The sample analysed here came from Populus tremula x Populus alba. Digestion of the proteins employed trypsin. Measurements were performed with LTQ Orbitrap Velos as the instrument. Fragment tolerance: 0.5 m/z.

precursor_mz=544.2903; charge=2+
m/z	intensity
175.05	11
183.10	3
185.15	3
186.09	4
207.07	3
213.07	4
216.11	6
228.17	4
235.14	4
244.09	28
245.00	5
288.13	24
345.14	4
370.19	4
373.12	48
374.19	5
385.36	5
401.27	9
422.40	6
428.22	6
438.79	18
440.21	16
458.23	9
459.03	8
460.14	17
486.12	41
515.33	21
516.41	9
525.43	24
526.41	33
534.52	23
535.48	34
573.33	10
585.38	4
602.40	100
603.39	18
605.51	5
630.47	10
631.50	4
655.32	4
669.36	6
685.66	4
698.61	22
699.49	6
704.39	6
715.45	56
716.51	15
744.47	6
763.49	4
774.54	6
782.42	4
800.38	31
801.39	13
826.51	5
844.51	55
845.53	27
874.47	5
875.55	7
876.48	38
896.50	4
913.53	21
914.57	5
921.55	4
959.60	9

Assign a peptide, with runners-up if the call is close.
* [+57.0215]-ADEISNIIR [90%]

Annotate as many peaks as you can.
[(175.05, "y1"), (216.11, "a2"), (244.09, "b2"), (288.13, "y2"), (345.14, "a3"), (373.12, "b3"), (374.19, "b3 isotope"), (401.27, "y3"), (458.23, "a4"), (486.12, "b4"), (515.33, "y4"), (516.41, "y4 isotope"), (535.48, "parent-H2O 2+"), (573.33, "b5"), (585.38, "y5-NH3"), (602.40, "y5"), (603.39, "y5 isotope"), (669.36, "b6-H2O"), (715.45, "y6"), (716.51, "y6 isotope"), (782.42, "b7-H2O"), (800.38, "b7"), (801.39, "b7 isotope"), (826.51, "y7-H2O"), (844.51, "y7"), (845.53, "y7 isotope"), (896.50, "b8-NH3"), (913.53, "b8"), (914.57, "b8 isotope"), (959.60, "y8")]

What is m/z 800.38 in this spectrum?
The peak at m/z 800.38 is the ion b7, which here means the first 7 residues (ADEISNI), charge 1+.